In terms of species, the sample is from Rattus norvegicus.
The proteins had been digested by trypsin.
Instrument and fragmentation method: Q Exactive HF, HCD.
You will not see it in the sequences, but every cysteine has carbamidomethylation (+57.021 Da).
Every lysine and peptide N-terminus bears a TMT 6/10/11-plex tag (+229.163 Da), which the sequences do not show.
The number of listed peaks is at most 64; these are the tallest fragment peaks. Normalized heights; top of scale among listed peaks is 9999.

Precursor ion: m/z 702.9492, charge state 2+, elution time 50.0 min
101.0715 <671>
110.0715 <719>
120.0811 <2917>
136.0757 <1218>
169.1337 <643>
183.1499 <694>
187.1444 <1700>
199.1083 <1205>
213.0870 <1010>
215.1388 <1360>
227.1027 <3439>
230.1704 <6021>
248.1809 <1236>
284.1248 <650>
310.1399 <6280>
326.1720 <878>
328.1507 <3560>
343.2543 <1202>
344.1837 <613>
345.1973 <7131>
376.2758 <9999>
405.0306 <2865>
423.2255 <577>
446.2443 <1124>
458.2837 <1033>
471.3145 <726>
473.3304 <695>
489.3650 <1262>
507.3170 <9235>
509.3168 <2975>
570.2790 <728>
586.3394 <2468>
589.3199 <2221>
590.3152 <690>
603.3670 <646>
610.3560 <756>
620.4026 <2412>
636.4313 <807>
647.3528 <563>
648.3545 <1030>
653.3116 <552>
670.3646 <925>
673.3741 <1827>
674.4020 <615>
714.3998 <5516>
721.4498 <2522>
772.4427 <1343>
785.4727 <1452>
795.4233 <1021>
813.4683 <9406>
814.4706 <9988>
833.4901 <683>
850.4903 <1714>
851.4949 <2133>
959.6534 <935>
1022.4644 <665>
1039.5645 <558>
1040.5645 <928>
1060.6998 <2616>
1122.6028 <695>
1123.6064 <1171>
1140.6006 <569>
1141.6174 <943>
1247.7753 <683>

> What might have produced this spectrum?
N[Deamidated]TPLLFLK
Confidence: 0.98
Not ruled out: none

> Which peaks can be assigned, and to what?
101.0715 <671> ?
110.0715 <719> ?
120.0811 <2917> imm. F
136.0757 <1218> ?
169.1337 <643> ?
183.1499 <694> ?
187.1444 <1700> ?
199.1083 <1205> ?
213.0870 <1010> ?
215.1388 <1360> ?
227.1027 <3439> ?
230.1704 <6021> whole tag
248.1809 <1236> ?
284.1248 <650> ?
310.1399 <6280> ?
326.1720 <878> ?
328.1507 <3560> ?
343.2543 <1202> ?
344.1837 <613> ?
345.1973 <7131> b(1)
376.2758 <9999> y(1)
405.0306 <2865> ?
423.2255 <577> ?
446.2443 <1124> b(2)
458.2837 <1033> ?
471.3145 <726> ?
473.3304 <695> ?
489.3650 <1262> y(2)
507.3170 <9235> ?
509.3168 <2975> ?
570.2790 <728> ?
586.3394 <2468> ?
589.3199 <2221> ?
590.3152 <690> ?
603.3670 <646> ?
610.3560 <756> ?
620.4026 <2412> ?
636.4313 <807> y(3)
647.3528 <563> ?
648.3545 <1030> ?
653.3116 <552> ?
670.3646 <925> ?
673.3741 <1827> ?
674.4020 <615> ?
714.3998 <5516> ?
721.4498 <2522> ?
772.4427 <1343> ?
785.4727 <1452> ?
795.4233 <1021> ?
813.4683 <9406> ?
814.4706 <9988> ?
833.4901 <683> ?
850.4903 <1714> ?
851.4949 <2133> ?
959.6534 <935> y(6)
1022.4644 <665> ?
1039.5645 <558> ?
1040.5645 <928> ?
1060.6998 <2616> y(7)
1122.6028 <695> ?
1123.6064 <1171> ?
1140.6006 <569> ?
1141.6174 <943> ?
1247.7753 <683> ?

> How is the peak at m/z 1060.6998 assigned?
You are looking at y(7) at m/z 1060.6998, which corresponds to the last 7 residues (TPLLFLK), charge 1+.

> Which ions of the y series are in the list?
y1, y2, y3, y6 and y7.

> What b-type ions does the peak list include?
b1 and b2.

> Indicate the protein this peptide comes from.
E3 UFM1-protein ligase 1 (Ufl1, B2GV24), residues 290 to 297.